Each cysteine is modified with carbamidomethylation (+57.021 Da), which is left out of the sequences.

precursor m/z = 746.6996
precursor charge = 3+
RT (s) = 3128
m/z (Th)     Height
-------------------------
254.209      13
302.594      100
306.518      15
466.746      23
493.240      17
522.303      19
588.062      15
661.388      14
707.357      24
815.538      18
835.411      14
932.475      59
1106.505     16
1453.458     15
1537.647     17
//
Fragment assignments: 466.746 is y10 2+, 493.240 is y5, 707.357 is y7, 835.411 is y9, 932.475 is y10, 1106.505 is b10
Ranked matches:
- KTFDPDTDSVLSPGALTSGSSR (uncertain, 60%)
Precursor neutral mass: 2237.077 Da

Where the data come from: The sample material stems from Aspergillus brasiliensis CBS 101740. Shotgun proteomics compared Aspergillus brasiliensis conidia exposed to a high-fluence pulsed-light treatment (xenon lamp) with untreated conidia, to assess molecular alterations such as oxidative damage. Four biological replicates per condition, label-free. Sample conditions: strain: CBS 101740; material: conidia; treatment: untreated control; dose: 0 J/cm2. Protein digestion was performed with trypsin. Instrument for these spectra: Q Exactive HF.